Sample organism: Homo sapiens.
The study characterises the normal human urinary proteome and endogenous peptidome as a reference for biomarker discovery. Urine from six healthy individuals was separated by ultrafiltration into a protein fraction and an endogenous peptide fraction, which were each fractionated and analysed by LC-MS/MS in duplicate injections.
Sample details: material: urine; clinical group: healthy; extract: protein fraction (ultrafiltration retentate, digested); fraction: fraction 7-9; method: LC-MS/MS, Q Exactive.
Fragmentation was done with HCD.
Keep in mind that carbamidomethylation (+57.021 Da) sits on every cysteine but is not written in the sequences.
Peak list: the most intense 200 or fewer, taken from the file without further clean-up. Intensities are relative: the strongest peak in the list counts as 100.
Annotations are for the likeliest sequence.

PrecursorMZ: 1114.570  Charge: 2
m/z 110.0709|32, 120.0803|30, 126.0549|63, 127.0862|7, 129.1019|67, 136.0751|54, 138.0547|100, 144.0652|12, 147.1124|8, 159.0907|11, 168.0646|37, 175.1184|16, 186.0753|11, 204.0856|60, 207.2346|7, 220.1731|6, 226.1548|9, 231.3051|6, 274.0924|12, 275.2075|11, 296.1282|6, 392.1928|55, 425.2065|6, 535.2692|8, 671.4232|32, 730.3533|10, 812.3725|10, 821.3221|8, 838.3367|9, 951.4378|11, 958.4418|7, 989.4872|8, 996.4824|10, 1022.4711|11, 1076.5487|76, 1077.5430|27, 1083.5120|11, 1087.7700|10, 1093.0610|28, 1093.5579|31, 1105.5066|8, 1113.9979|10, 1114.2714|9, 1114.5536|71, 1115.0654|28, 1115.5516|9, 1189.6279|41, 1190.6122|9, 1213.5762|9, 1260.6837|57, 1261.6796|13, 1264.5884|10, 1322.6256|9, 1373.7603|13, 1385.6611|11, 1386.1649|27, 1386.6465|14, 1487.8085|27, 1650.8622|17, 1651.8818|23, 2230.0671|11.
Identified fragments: {"147.1124": "y1+ +K", "275.2075": "y2+ +K", "671.4232": "y5+ +PWL", "1076.5487": "y9+", "1189.6279": "y10+ +I", "1260.6837": "y11+ +A", "1373.7603": "y12+ +L", "1487.8085": "y13+ +N", "1650.8622": "y14+ +Y", "392.1928": "b3+ +[Carbamyl]-YGK", "129.1019": "y1-H2O+", "951.4378": "b7-NH3+", "1022.4711": "b8-NH3+", "535.2692": "int. GKWY", "136.0751": "Y immonium", "159.0907": "W immonium", "1077.5430": "y9+ isotope", "1261.6796": "y11+ isotope"}
Peptide matches:
* [Carbamyl]-YGKWYNLAIGSTCPWLKK (98%)
PTMs: carbamylation on the N-terminus | Calculated mass: 2227.1248 Da | Protein: Protein AMBP (AMBP, P02760) | Species: Homo sapiens | Measured neutral mass: 2227.125 Da | Residues whose order the peaks leave open: Y1-K3, G10-C13, P14-L16